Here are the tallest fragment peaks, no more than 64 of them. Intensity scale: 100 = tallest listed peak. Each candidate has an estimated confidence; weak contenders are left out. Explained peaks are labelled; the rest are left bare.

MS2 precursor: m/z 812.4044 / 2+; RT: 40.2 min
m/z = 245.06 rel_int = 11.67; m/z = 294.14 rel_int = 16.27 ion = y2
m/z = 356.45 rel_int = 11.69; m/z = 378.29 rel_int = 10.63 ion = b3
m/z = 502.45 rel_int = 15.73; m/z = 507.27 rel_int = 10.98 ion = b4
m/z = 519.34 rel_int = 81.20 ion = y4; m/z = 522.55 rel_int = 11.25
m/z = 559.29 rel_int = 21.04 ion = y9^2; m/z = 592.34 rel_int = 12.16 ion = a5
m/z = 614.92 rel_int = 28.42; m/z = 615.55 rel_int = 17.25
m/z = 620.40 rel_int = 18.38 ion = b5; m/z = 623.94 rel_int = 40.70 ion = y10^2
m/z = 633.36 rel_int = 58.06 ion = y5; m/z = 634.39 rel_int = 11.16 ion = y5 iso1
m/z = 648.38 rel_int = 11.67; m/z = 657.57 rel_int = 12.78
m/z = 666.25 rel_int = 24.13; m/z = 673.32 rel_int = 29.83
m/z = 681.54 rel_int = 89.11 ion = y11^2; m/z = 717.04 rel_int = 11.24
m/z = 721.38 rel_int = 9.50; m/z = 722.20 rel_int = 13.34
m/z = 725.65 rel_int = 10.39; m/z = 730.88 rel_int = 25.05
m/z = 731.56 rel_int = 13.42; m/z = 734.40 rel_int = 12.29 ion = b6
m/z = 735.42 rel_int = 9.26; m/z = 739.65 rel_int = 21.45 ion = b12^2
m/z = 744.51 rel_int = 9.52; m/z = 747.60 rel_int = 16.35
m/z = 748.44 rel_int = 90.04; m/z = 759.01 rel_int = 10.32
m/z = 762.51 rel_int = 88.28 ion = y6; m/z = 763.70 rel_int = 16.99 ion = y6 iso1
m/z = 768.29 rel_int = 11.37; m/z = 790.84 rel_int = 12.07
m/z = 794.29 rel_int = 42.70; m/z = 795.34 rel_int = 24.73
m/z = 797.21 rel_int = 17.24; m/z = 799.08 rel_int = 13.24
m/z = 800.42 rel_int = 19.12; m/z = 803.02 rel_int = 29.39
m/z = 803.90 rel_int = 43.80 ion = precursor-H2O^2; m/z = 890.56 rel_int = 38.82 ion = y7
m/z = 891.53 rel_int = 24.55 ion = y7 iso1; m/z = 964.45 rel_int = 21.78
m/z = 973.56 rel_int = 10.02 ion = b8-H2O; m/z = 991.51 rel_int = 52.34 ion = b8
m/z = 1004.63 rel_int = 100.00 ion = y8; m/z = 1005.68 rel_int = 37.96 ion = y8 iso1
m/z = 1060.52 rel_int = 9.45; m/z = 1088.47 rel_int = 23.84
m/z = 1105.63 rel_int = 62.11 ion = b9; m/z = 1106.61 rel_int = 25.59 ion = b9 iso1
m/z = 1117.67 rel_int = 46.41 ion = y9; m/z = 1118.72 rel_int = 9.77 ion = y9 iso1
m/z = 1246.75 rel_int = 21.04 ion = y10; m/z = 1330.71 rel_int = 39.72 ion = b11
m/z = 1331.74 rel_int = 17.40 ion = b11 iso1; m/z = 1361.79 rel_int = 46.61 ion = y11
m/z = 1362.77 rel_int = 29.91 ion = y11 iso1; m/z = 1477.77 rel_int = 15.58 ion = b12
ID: YVDELNKENPQFK
Estimated probability: 99%
Mods: none
Matched intensity: 65%
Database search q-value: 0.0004
Measured neutral mass: 1622.794 Da

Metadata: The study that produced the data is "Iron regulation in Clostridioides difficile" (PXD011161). This one is from Clostridioides difficile 050-P50-2011. Sample conditions: material: cells (cytoplasmic proteome); genotype: wild type; treatment: high iron; dose: 15 µM iron; time: exponential growth phase; medium: Clostridium difficile minimal medium (CDMM). enzyme=trypsin. For these measurements the instrument was LTQ Orbitrap Elite and fragmentation was done by CID. The fragment scans are low resolution (about ±0.5 m/z).